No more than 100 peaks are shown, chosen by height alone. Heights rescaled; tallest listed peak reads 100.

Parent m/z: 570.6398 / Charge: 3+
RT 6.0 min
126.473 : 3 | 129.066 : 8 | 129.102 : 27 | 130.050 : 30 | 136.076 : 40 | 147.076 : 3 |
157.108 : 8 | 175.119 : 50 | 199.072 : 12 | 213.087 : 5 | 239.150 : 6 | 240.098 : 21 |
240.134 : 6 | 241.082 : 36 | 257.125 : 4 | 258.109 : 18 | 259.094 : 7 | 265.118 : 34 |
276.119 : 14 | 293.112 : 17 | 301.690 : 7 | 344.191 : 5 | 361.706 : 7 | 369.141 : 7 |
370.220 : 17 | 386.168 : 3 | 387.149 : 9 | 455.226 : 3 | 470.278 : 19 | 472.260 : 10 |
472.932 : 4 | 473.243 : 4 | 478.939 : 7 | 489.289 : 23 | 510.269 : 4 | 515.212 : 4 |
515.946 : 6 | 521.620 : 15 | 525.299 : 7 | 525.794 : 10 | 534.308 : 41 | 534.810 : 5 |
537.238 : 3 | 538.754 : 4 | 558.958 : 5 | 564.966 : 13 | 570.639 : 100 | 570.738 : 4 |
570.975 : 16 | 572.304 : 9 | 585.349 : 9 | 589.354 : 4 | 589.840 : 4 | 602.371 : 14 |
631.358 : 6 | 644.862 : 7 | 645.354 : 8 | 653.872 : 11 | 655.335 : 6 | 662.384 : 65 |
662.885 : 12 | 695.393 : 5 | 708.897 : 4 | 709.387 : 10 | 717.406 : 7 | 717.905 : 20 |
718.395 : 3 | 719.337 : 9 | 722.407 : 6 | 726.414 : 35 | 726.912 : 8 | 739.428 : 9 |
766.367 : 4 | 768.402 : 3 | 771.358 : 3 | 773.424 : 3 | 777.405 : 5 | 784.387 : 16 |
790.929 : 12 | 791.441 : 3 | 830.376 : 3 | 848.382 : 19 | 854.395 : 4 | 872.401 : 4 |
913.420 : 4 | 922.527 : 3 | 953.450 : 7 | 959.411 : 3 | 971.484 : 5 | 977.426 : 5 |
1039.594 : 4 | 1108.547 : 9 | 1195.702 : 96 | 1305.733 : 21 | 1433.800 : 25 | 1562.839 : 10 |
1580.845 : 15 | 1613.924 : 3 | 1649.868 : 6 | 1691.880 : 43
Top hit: (ac)-SEQQKQTVHIGTRR 99%
Chemical formula: C70H120N26O24
Bond coverage: 11 of 13
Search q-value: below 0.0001
Source protein: Porphobilinogen deaminase (SMACR_07975, A0A8S8ZMP3)
Neutral mass: 1708.898 Da
Peak labels:
m/z 175.119: y(1)
m/z 489.289: y(4)
m/z 602.371: y(5)
m/z 301.690: y(5)^2
m/z 739.428: y(6)
m/z 370.220: y(6)^2
m/z 470.278: y(8)^2
m/z 534.308: y(9)^2
m/z 1195.702: y(10)
m/z 662.384: y(11)^2
m/z 726.414: y(12)^2
m/z 1580.845: y(13)
m/z 790.929: y(13)^2
m/z 130.050: b(1)
m/z 259.094: b(2)
m/z 387.149: b(3)
m/z 515.212: b(4)
m/z 771.358: b(6)
m/z 872.401: b(7)
m/z 971.484: b(8)
m/z 1108.547: b(9)
m/z 768.402: b(13)^2
m/z 157.108: y(1)-H2O
m/z 472.260: y(4)-NH3
m/z 585.349: y(5)-NH3
m/z 722.407: y(6)-NH3
m/z 361.706: y(6)-NH3^2
m/z 922.527: y(8)-NH3
m/z 525.299: y(9)-H2O^2
m/z 525.794: y(9)-NH3^2
m/z 589.354: y(10)-H2O^2
m/z 589.840: y(10)-NH3^2
m/z 1305.733: y(11)-H2O
m/z 653.872: y(11)-NH3^2
m/z 1433.800: y(12)-H2O
m/z 717.406: y(12)-H2O^2
m/z 717.905: y(12)-NH3^2
m/z 1562.839: y(13)-H2O
m/z 241.082: b(2)-H2O
m/z 369.141: b(3)-H2O
m/z 854.395: b(7)-H2O
m/z 564.966: precursor-NH3^3
m/z 570.639: precursor^3
m/z 240.098: internal EQ-H2O
m/z 257.125: internal QQ
m/z 258.109: internal EQ
m/z 386.168: internal EQQ
m/z 534.810: y(9)^2 M+1
m/z 570.975: precursor^3 M+1
m/z 662.885: y(11)^2 M+1
m/z 726.912: y(12)^2 M+1

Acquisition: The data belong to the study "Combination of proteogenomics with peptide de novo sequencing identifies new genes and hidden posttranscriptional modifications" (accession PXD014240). The sample under study is from Sordaria macrospora. The sample: strain: R19027 (wild type); genotype: wild type; genome: PRJNA391581; material: mycelium; time: 7 days; medium: BMM liquid medium; method: trypsin digestion, pH 8. Proteins were subjected to digestion with trypsin.